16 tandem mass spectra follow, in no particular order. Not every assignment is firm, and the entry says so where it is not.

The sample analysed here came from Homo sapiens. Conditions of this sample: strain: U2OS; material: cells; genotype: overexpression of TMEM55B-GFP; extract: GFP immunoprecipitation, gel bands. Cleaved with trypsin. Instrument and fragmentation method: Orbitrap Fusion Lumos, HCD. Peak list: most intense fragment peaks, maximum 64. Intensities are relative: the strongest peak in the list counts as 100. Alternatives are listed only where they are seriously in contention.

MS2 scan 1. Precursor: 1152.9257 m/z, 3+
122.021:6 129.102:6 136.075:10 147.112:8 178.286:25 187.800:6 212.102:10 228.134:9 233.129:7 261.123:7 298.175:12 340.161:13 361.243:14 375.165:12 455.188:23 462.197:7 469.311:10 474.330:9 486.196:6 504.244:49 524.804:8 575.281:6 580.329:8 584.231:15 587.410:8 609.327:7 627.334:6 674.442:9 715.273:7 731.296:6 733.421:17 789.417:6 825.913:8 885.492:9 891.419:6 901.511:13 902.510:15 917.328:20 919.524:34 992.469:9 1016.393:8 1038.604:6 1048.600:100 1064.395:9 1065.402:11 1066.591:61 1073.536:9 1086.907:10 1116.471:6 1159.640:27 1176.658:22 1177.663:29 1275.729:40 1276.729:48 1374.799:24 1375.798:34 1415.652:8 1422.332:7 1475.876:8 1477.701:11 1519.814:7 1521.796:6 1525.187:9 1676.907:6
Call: KLVQTYSVFPN[Deamidated]QDEMSDVVVQPYNSLLTLK (possible); else KLVQTYSVFPNQ[Deamidated]DEMSDVVVQPYNSLLTLK (unlikely)
Protein: Tubulin gamma-1 chain (TUBG1, P23258) | Observed mass: 3455.755 Da
Fragment matches (top candidate):
  129.102 y1-18
  136.075 imm. Y
  147.112 y1
  228.134 int VQ
  233.129 int PY-28
  261.123 int PY
  361.243 y3
  375.165 int PYN
  462.197 int PYNS
  469.311 b4
  474.330 y4
  524.804 y9^2
  575.281 int PYNSL
  587.410 y5
  674.442 y6
  733.421 b6
  891.419 b15^2
  901.511 b8-18
  902.510 b8-18+i
  919.524 b8
  1048.600 y9
  1066.591 b9
  1159.640 y10-17
  1176.658 y10
  1177.663 y10+i
  1275.729 y11
  1276.729 y11+i
  1374.799 y12
  1375.798 y12+i

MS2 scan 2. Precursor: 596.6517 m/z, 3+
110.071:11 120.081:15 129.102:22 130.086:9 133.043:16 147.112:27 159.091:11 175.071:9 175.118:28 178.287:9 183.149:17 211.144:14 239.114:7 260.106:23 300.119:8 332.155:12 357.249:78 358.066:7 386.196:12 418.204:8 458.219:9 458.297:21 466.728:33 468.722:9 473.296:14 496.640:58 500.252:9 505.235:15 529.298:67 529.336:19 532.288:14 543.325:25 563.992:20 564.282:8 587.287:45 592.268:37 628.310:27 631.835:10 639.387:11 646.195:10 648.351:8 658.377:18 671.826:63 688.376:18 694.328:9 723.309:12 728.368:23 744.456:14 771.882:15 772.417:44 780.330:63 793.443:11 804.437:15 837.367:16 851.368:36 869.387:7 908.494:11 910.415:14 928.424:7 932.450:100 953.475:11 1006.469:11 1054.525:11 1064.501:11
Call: SDPLLKKPGAAS[Phospho]PLASR (probable)
Mods: phosphorylation on S12 | Elemental formula: C75H131N22O26P | Bonds covered: 7 of 16 | Protein: Protocadherin gamma-C3 (PCDHGC3, Q9UN70) | Observed mass: 1786.933 Da
Fragment matches:
  175.071 a2
  175.118 y1
  300.119 b3
  529.298 y15^3
  543.325 y5
  563.992 precursor-98^3
  631.835 y12^2
  639.387 y13-98^2
  688.376 y13^2
  744.456 y15-98^2
  793.443 y15^2
  908.494 y10-98
  1006.469 y10

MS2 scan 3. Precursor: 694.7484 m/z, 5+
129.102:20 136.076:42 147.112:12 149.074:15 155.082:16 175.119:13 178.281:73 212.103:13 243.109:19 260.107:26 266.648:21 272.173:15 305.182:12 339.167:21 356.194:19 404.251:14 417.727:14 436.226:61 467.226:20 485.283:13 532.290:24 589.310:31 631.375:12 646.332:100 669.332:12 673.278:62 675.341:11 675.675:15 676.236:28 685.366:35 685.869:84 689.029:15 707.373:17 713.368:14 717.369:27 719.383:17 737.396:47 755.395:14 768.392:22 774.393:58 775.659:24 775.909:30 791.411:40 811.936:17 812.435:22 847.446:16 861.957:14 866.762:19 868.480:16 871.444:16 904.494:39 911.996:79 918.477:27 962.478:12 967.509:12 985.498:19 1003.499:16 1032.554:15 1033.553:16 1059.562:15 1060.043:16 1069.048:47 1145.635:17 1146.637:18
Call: LGREPPSPPPSEHLYHQTLPSYGGPGAGGPYPR with an M+1 precursor (probable)
Mods: none | Elemental formula: C157H230N44O46 | Bonds covered: 12 of 32 | Protein: Protocadherin-16 (DCHS1, Q96JQ0) | Observed mass: 3468.706 Da (M+1 peak)
Fragment matches:
  136.076 imm. Y
  175.119 y1
  212.103 int GGP
  243.109 int GAGG
  266.648 y4^2
  272.173 y2
  417.727 b8^2
  436.226 y9^2
  467.226 int SEHL
  532.290 y4
  589.310 y5
  646.332 y6
  675.341 b18^3
  675.675 b18^3+i
  717.369 y7
  719.383 b7-18
  737.396 b7
  774.393 y8
  866.762 b24^3
  871.444 y9
  1003.499 b18-18^2
  1060.043 b19-18^2
  1069.048 b19^2

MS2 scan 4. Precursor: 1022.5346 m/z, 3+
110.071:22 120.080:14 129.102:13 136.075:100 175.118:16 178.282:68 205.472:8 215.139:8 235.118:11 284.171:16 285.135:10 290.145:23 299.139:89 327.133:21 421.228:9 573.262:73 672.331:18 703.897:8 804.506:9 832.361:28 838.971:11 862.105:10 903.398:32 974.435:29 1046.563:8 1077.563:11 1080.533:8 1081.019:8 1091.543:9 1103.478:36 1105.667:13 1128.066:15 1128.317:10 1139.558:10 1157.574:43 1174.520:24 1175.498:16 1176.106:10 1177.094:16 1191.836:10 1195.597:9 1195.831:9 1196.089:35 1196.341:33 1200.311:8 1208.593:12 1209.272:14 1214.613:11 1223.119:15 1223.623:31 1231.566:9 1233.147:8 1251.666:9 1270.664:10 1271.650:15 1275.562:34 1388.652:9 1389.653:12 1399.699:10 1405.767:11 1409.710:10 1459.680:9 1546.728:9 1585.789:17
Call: GLPVRAPLSTLNGEISALTAEAAC[Carbamidomethyl]VPADDR with an M+1 precursor (probable)
Mods: carbamidomethylation on C24 | Elemental formula: C130H218N38O45S | Bonds covered: 16 of 29 | Protein: DNA-binding protein inhibitor ID-1 (ID1, P41134) | Observed mass: 3064.582 Da (M+1 peak)
Fragment matches:
  175.118 y1
  290.145 y2
  573.262 y5
  672.331 y6
  804.506 b8
  832.361 y7
  838.971 b17^2
  903.398 y8
  974.435 y9
  1103.478 y10
  1105.667 b11
  1174.520 y11
  1275.562 y12
  1388.652 y13
  1389.653 y13+i
  1405.767 b14
  1459.680 y14
  1546.728 y15

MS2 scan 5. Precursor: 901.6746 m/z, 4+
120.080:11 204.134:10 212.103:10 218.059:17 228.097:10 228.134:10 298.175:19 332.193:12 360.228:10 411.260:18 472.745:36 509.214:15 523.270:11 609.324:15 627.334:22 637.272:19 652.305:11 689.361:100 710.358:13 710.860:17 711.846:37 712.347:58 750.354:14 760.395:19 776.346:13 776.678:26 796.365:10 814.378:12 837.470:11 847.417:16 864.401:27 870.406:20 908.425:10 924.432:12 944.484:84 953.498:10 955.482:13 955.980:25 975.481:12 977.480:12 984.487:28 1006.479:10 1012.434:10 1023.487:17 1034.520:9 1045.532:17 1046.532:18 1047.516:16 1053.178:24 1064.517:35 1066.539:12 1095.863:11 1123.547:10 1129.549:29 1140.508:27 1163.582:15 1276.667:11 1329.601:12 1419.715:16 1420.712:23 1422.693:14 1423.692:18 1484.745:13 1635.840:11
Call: GC[Carbamidomethyl]TQLEDEALKHIQNYC[Carbamidomethyl]HELVSLNLQSC[Carbamidomethyl]SR with an M+1 precursor (likely); else GC[Carbamidomethyl]TQLEDEALKHIQN[Deamidated]YC[Carbamidomethyl]HELVSLNLQSC[Carbamidomethyl]SR (unlikely)
Protein: F-box/LRR-repeat protein 2 (FBXL2, Q9UKC9) | Observed mass: 3602.669 Da (M+1 peak)
Fragment matches (top candidate):
  218.059 b2
  509.214 y4
  637.272 y5
  750.354 y6
  776.346 b19^3
  776.678 b19^3+i
  864.401 y7
  924.432 y15-18^2
  977.480 y8
  1064.517 y9
  1163.582 y10
  1276.667 y11

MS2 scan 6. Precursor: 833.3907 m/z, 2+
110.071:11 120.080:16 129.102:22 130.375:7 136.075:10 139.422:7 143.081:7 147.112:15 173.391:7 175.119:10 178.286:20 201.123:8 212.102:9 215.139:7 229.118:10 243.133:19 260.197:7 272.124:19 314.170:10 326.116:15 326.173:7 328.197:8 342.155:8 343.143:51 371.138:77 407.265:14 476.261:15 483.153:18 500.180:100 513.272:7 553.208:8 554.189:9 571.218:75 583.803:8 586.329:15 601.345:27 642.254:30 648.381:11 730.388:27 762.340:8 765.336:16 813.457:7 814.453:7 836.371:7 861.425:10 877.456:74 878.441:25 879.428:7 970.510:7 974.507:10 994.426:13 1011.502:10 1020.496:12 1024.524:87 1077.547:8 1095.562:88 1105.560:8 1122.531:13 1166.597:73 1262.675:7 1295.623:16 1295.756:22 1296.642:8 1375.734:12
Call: C[Carbamidomethyl]N[Ammonia-loss]LEAAFFEGHFLK (likely)
Observed mass: 1664.767 Da
Fragment matches:
  110.071 imm. H
  120.080 imm. F
  129.102 y1-18
  143.081 int AA
  147.112 y1
  215.139 int LE-28
  243.133 int LE
  260.197 y2
  272.124 int EAA
  314.170 int LEA
  342.155 int GHF
  343.143 a3
  371.138 b3
  407.265 y3
  483.153 b4-17
  500.180 b4
  553.208 b5-18
  554.189 b5-17
  571.218 b5
  583.803 y10^2
  601.345 y5
  642.254 b6
  730.388 y6
  877.456 y7
  1024.524 y8
  1077.547 y9-18
  1095.562 y9
  1166.597 y10

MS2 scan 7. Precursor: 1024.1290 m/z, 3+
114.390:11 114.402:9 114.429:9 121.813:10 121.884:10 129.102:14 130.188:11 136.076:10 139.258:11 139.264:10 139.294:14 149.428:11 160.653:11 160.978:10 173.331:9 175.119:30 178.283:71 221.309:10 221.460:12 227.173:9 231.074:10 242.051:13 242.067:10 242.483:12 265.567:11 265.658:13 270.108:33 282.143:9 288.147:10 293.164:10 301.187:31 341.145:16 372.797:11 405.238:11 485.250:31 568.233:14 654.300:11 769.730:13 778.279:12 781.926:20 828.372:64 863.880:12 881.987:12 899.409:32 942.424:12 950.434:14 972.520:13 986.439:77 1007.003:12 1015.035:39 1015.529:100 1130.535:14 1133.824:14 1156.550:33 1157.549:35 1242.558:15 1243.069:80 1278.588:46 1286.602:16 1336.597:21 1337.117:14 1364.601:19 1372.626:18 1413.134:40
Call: unassigned
Observed mass: 3069.365 Da

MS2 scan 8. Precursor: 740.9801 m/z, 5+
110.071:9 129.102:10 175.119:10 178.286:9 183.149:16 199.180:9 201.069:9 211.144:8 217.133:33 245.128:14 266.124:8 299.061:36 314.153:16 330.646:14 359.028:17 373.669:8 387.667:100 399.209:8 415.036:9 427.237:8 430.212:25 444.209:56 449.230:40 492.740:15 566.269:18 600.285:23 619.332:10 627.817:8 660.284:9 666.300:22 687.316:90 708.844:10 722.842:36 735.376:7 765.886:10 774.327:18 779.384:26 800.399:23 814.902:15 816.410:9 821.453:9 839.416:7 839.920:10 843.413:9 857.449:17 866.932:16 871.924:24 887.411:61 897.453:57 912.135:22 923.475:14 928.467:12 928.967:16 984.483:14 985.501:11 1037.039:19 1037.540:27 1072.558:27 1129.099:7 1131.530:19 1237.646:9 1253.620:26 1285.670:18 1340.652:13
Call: HQEQHNIPFPCLLAGGLLTYKSPATSPISSNSHR (confident)
Mods: none | Elemental formula: C163H254N48O49S | Bonds covered: 23 of 33 | Protein: Dual E2 ubiquitin-conjugating enzyme/E3 ubiquitin-protein ligase BIRC6 (BIRC6, Q9NR09) | Observed mass: 3699.864 Da
Fragment matches:
  110.071 imm. H
  175.119 y1
  183.149 int IP-28
  201.069 int PC
  211.144 int IP
  217.133 int PF-28
  245.128 int PF
  266.124 b2
  314.153 int PCL
  330.646 b5^2
  387.667 b6^2
  399.209 y3
  427.237 int PCLL
  444.209 b7^2
  449.230 y8^2
  492.740 b8^2
  566.269 b9^2
  600.285 y5
  660.284 b5
  666.300 b11^2
  687.316 y6
  722.842 b12^2
  774.327 b6
  779.384 b13^2
  800.399 y7
  814.902 b14^2
  816.410 y15^2
  843.413 b15^2
  857.449 y25^3
  866.932 y16^2
  871.924 b16^2
  887.411 b7
  897.453 y8
  923.475 y17^2
  928.467 b17^2
  928.967 b17^2+i
  1037.039 y20^2
  1037.540 y20^2+i
  1072.558 y21^2
  1129.099 y22^2
  1131.530 b9
  1253.620 y12
  1285.670 y25^2
  1340.652 y13

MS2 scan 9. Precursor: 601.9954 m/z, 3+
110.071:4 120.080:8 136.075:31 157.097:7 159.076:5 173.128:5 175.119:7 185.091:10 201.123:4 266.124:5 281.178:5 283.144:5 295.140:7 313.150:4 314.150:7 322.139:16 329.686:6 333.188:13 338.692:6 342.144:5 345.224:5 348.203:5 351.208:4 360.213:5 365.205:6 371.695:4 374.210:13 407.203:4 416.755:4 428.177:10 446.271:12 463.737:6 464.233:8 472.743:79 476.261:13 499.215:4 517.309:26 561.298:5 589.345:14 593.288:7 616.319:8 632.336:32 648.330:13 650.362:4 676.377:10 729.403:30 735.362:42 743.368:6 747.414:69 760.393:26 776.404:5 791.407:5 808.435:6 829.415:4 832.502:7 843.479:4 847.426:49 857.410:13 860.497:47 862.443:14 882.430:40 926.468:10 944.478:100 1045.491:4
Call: PLHQISAIPSQDAISAR (confident)
Mods: none | Elemental formula: C78H130N24O25 | Bonds covered: 13 of 16 | Protein: E3 ubiquitin-protein ligase MARCHF8 (MARCHF8, Q5T0T0) | Observed mass: 1802.964 Da
Fragment matches:
  110.071 imm. H
  157.097 int PS-28
  159.076 int SA
  173.128 int IS-28
  175.119 y1
  185.091 int PS
  201.123 int IS
  266.124 int HQ
  295.140 int PSQ-18
  313.150 int PSQ
  329.686 b6-18^2
  333.188 y3
  338.692 b6^2
  348.203 b3
  365.205 b7-18^2
  371.695 y7-18^2
  374.210 b7^2
  428.177 int PSQD
  446.271 y4
  463.737 y9-18^2
  464.233 y9-17^2
  472.743 y9^2
  476.261 b4
  499.215 int PSQDA
  517.309 y5
  589.345 b5
  632.336 y6
  676.377 b6
  729.403 b7-18
  743.368 y7-17
  747.414 b7
  760.393 y7
  829.415 y8-18
  832.502 a8
  843.479 b8-17
  847.426 y8
  860.497 b8
  926.468 y9-18
  944.478 y9

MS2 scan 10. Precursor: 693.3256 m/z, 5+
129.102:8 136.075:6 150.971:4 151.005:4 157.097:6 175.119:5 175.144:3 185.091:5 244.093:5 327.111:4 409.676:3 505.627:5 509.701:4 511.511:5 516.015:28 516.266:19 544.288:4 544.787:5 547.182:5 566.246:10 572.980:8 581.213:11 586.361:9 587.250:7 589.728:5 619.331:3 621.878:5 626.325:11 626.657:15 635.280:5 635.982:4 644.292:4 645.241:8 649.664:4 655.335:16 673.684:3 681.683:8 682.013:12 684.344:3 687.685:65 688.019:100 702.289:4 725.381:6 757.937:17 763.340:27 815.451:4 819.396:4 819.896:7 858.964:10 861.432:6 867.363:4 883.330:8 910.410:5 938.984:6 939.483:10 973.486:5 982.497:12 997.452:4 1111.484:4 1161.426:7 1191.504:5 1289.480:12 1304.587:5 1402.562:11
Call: TNRTS[Phospho]QDYDQLPSC[Carbamidomethyl]SDGSQAPARPPKPRPR (possible); else T[Phospho]NRTSQDYDQLPSC[Carbamidomethyl]SDGSQAPARPPKPRPR (unlikely); else TNRT[Phospho]SQDYDQLPSC[Carbamidomethyl]SDGSQAPARPPKPRPR (unlikely)
Protein: E3 ubiquitin-protein ligase CBL-B (CBLB, Q13191) | Observed mass: 3461.592 Da
Fragment matches (top candidate):
  136.075 imm. Y
  157.097 int PS-28
  175.119 y1
  185.091 int PS
  244.093 int QD
  505.627 y14^3
  547.182 int PSC[Carbamidomethyl]SD
  572.980 y16^3
  581.213 b9^2
  586.361 y10^2
  621.878 y11^2
  626.325 y17^3
  626.657 y17^3+i
  645.241 b10^2
  655.335 y18^3
  687.685 y19^3
  688.019 y19^3+i
  725.381 y20^3
  757.937 y14^2
  815.451 y15^2
  858.964 y16^2
  883.330 b7
  938.984 y17^2
  939.483 y17^2+i
  973.486 y18-18^2
  982.497 y18^2
  997.452 y26^3
  1161.426 b9
  1191.504 b10-98
  1289.480 b10
  1304.587 b11-98
  1402.562 b11

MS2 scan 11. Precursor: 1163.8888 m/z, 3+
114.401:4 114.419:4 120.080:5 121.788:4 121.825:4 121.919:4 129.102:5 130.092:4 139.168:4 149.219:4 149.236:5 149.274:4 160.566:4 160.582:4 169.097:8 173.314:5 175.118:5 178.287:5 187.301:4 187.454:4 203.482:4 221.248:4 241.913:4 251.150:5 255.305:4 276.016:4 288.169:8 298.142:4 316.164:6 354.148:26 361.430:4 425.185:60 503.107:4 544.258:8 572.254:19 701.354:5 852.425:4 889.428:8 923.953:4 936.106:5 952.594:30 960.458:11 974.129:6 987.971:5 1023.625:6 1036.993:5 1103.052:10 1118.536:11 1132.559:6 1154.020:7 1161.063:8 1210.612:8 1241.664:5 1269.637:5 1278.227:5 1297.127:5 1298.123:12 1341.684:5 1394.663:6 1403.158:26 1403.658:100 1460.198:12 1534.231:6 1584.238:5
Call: C[Pyro-carbamidomethyl]LPAFLPDC[Carbamidomethyl]LDLETLGHC[Carbamidomethyl]LAHLAGMGGSPVER (possible)
Observed mass: 3488.645 Da
Fragment matches:
  120.080 imm. F
  175.118 y1
  316.164 int PAF
  354.148 b3
  425.185 b4
  544.258 a5
  572.254 b5
  701.354 y7
  889.428 y9
  960.458 y10
  1103.052 y21^2
  1210.612 y12
  1297.127 y24^2
  1394.663 y26-17^2
  1403.158 y26^2

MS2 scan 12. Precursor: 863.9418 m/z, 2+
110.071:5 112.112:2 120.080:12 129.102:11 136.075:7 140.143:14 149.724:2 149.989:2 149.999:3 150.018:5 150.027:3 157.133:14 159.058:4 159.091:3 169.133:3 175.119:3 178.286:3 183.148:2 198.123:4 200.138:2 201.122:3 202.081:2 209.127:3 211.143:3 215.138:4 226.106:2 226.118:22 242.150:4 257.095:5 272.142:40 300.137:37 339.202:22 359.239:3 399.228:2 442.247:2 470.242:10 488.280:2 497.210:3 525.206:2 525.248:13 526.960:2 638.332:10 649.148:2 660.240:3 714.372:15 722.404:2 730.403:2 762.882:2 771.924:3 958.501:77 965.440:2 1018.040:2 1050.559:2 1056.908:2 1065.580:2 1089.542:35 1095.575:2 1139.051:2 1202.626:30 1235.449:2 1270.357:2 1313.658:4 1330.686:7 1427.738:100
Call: [Delta:H(2)C(2)]-LC[Carbamidomethyl]PQLMPMLEEALR (probable)
Mods: an acetaldehyde adduct on the N-terminus and carbamidomethylation on C2 | Bonds covered: 9 of 13 | Protein: Importin-4 (IPO4, Q8TEX9) | Observed mass: 1725.869 Da
Fragment matches:
  112.112 a1
  175.119 y1
  198.123 int PQ-28
  226.118 int PQ
  242.150 int QL
  272.142 a2
  300.137 b2
  339.202 int PQL
  359.239 y3
  470.242 int PQLM
  488.280 y4
  525.248 b4
  638.332 b5
  714.372 y12^2
  730.403 y6
  958.501 y8
  1089.542 y9
  1202.626 y10
  1313.658 y11-17
  1330.686 y11
  1427.738 y12

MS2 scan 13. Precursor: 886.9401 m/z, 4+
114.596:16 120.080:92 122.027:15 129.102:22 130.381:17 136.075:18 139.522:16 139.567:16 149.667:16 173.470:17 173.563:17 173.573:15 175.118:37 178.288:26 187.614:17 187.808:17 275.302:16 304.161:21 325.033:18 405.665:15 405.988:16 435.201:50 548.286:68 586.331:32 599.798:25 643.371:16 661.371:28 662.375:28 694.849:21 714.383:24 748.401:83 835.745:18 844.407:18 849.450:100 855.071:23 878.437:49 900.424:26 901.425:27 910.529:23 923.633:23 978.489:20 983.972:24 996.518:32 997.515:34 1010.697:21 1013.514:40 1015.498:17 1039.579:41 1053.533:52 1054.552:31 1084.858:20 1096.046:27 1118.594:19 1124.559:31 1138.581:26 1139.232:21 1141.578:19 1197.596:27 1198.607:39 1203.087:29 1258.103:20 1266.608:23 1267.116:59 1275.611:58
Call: no reliable match
Observed mass: 3543.731 Da

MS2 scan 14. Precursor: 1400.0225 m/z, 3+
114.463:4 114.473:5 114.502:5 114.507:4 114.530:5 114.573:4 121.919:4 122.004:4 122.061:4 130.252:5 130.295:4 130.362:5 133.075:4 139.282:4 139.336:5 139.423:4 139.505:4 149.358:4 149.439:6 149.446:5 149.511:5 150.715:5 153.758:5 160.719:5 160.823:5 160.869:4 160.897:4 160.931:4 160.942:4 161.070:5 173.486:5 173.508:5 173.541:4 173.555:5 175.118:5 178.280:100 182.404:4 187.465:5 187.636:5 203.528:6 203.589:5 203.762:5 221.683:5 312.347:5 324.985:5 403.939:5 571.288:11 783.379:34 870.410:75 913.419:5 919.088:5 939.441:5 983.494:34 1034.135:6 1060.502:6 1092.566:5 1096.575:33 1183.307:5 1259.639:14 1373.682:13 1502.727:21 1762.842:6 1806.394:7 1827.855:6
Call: VSESSPPGTAFPLKNAEDLDIGQNNIENYIISPNSYFR with an M+1 precursor (likely); else VSESSPPGTAFPLKNAEDLDIGQN[Deamidated]NIENYIISPNSYFR (unlikely); else VSESSPPGTAFPLKNAEDLDIGQNN[Deamidated]IENYIISPNSYFR (unlikely)
Protein: Protocadherin beta-8 (PCDHB8, Q9UN66) | Observed mass: 4197.046 Da (M+1 peak)
Fragment matches (top candidate):
  175.118 y1
  571.288 int PPGTAF
  783.379 y6
  870.410 y7
  913.419 b10
  983.494 y8
  1060.502 b11
  1096.575 y9
  1259.639 y10
  1373.682 y11
  1502.727 y12
  1827.855 b18

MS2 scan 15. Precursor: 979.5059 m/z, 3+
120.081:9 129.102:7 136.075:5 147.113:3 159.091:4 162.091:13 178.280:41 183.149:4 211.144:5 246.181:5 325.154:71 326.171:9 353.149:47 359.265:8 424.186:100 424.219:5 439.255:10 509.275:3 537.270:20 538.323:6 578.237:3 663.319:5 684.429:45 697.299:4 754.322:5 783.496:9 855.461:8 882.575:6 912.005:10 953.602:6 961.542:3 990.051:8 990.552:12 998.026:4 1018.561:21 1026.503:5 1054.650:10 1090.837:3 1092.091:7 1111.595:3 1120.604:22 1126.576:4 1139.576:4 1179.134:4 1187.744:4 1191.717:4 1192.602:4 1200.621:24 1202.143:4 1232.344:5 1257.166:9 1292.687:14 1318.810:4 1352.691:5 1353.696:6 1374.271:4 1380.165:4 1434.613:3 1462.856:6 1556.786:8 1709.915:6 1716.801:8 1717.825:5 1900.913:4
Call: [Delta:H(2)C(2)]-YYALC[Carbamidomethyl]GFGGVLSC[Carbamidomethyl]GLTHTAVVPLDLVK (probable)
Mods: an acetaldehyde adduct on the N-terminus, carbamidomethylation on C5 and carbamidomethylation on C13 | Bonds covered: 19 of 26 | Protein: Isoform B of Solute carrier family 25 member 3 (SLC25A3, Q00325-2) | Observed mass: 2935.496 Da
Fragment matches:
  120.081 imm. F
  129.102 y1-18
  136.075 imm. Y
  147.113 y1
  162.091 a1
  183.149 int PL-28
  211.144 int PL
  246.181 y2
  325.154 a2
  326.171 int PLD
  353.149 b2
  359.265 y3
  424.186 b3
  439.255 int PLDL
  509.275 a4
  537.270 b4
  538.323 int PLDLV
  684.429 y6
  697.299 b5
  754.322 b6
  783.496 y7
  855.461 y16^2
  912.005 y17^2
  953.602 y9
  961.542 y18^2
  990.051 y19^2
  990.552 y19^2+i
  1018.561 y20^2
  1054.650 y10
  1092.091 y21^2
  1111.595 y22-18^2
  1120.604 y22^2
  1191.717 y11
  1200.621 y23^2
  1257.166 y24^2
  1292.687 y25^2
  1462.856 y14
  1709.915 y16

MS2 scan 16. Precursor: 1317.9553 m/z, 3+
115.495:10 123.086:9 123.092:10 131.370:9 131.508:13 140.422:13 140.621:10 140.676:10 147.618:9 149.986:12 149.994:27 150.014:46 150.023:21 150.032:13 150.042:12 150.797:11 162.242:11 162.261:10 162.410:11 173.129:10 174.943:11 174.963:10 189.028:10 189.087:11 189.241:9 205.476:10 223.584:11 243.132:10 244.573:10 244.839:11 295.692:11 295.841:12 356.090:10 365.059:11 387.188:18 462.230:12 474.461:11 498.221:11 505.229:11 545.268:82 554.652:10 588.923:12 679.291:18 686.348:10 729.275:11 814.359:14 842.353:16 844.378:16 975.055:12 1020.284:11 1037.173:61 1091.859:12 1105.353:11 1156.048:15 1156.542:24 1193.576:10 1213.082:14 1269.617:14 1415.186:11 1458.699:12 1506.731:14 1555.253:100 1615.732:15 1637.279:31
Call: ESGLEYYPPSQYLLPILEQ[Deamidated]DGIENSRDSPDGPTDR (possible); else ESGLEYYPPSQYLLPILEQDGIEN[Deamidated]SRDSPDGPTDR (unlikely); else ESGLEYYPPSQYLLPILEQDGIENSRDSPDGPTDR with an M+1 precursor (unlikely)
Observed mass: 3950.844 Da
Fragment matches (top candidate):
  189.087 a2
  387.188 b4
  498.221 b5-18
  545.268 y5
  679.291 b6
  686.348 int PPSQYL
  814.359 a7
  842.353 b7
  844.378 y8
  1156.542 y21^2
  1213.082 y22^2
  1269.617 y23^2
  1415.186 y25^2
  1458.699 y26^2
  1615.732 y15
  1637.279 y29^2